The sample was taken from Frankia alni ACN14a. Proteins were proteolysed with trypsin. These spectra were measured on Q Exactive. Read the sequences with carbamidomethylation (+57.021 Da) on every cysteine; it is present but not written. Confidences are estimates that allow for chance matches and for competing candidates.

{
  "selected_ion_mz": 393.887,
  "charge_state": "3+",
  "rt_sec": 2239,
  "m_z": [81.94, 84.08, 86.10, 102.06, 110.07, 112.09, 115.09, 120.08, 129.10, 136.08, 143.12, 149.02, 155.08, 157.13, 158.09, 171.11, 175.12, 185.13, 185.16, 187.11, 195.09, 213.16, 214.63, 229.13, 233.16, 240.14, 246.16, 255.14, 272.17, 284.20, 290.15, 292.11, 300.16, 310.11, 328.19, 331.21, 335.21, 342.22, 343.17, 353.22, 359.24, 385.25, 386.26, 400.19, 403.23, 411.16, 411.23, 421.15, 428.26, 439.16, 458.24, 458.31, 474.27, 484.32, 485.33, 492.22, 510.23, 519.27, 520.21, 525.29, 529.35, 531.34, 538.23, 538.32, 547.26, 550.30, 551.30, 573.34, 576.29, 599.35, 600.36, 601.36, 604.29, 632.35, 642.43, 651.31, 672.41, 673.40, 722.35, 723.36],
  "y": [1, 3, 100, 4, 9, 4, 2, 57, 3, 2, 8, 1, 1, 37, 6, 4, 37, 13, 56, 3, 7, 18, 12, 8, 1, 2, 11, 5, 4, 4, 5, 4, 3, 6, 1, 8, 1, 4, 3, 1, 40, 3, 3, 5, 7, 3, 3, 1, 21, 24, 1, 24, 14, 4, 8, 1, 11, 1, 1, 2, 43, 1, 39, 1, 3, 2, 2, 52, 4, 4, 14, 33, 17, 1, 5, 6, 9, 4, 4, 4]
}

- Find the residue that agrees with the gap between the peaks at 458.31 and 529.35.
  The step is 71.04; alanine (A) has residue mass 71.04 and matches it.

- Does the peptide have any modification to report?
  No, there is none to report.

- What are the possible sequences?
  HGDEVIAVLAR
Estimated probability: 99%

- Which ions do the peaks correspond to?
  86.10: imm(L/I) | 102.06: imm(E) | 110.07: imm(H) | 112.09: imm(R-NH3) | 143.12: AV-CO internal | 157.13: IA-CO internal | 158.09: y1-NH3 | 171.11: AV internal | 175.12: y1 | 185.13: IA internal | 185.16: VI-CO internal | 195.09: b2 | 213.16: VI internal | 229.13: y2-NH3 | 246.16: y2 | 284.20: VIA internal | 292.11: b3-H2O | 310.11: b3 | 342.22: y3-NH3 | 359.24: y3 | 411.16: a4 | 421.15: b4-H2O | 439.16: b4 | 458.31: y4 | 510.23: a5 | 520.21: b5-H2O | 529.35: y5 | 538.23: b5 | 642.43: y6 | 651.31: b6 | 722.35: b7
Another precursor seems to contribute: RADGFGFPGVR (3+), giving 331.21: y3 | 343.17: b3 | 400.19: b4 | 428.26: y4 | 547.26: b5 | 604.29: b6 | 632.35: y6